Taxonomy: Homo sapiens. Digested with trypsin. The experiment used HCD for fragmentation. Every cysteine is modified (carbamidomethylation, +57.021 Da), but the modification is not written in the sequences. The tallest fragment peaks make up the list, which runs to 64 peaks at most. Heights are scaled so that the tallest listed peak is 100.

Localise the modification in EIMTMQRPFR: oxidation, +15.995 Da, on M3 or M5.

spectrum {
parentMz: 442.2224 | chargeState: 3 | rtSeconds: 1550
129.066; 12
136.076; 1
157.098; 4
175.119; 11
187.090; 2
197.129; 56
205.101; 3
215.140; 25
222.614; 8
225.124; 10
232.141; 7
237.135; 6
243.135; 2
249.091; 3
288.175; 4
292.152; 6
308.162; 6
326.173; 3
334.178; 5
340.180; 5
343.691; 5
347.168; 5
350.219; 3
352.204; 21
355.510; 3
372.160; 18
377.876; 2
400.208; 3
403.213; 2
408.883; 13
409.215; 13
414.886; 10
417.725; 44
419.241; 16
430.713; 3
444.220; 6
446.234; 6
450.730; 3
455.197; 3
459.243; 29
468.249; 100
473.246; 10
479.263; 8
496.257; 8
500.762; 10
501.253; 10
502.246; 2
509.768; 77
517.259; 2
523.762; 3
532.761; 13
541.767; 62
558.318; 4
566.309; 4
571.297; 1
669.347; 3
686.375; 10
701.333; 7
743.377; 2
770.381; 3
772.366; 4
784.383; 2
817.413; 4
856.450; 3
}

Localized to M3: EIM(+15.99)TMQRPFR. The ion evidence from y6²⁺ at 417.725 and y7²⁺ at 468.249 matches a modified M3 and not a modification on M5.

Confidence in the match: high, 99%
Annotated peaks: 175.119 -> y1, 215.140 -> a2, 225.124 -> b2-H2O, 243.135 -> b2, 249.091 -> internal-M(+15.99)T, 288.175 -> y4²⁺, 326.173 -> b3-CH4SO, 343.691 -> y5-NH3²⁺, 352.204 -> y5²⁺, 372.160 -> b3-H2O, 409.215 -> y6-NH3²⁺, 417.725 -> y6²⁺, 419.241 -> y3, 459.243 -> y7-H2O²⁺, 468.249 -> y7²⁺, 509.768 -> y8-CH4SO²⁺, 517.259 -> internal-TMQR, 532.761 -> y8-H2O²⁺, 541.767 -> y8²⁺, 558.318 -> y4-NH3, 686.375 -> y5-NH3, 817.413 -> y6-NH3